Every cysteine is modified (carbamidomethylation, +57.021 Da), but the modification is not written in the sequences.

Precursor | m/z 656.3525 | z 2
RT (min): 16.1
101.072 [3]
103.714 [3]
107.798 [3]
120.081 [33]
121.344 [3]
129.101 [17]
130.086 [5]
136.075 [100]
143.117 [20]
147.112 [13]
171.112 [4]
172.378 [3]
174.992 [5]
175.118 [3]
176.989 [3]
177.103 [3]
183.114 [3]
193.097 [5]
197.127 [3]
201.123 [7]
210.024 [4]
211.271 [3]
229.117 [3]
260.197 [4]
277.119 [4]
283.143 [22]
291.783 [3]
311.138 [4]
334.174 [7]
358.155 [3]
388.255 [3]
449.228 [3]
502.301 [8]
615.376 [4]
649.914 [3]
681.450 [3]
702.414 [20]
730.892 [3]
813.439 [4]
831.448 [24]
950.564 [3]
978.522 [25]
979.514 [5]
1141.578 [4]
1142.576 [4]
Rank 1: GLYFESINQLK (confident, 99%)
Modified residues: none
Intensity explained: 83%
Bonds covered: 9 of 10
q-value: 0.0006
Source protein: Uncharacterized protein (DDB_G0291452, Q54EM3)
Precursor neutral mass: 1310.690 Da
Residues whose order the peaks leave open: G1-L2
Annotation:
101.072	imm. Q
120.081	imm. F
129.101	y1-18
130.086	y1-17
136.075	imm. Y
143.117	a2
147.112	y1
171.112	b2
183.114	int SI-18
201.123	int SI
260.197	y2
277.119	int FE
283.143	int YF-28
311.138	int YF
334.174	b3
388.255	y3
502.301	y4
615.376	y5
702.414	y6
813.439	y7-18
831.448	y7
978.522	y8
1141.578	y9
1142.576	y9+i

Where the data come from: The study covers Dictyostelium discoideum and Salmonella enterica subsp. enterica serovar Typhimurium str. 14028S. Sample details: fraction: gel slice 4. Protein cleavage by trypsin. Instrument: Q Exactive (fragmentation by HCD).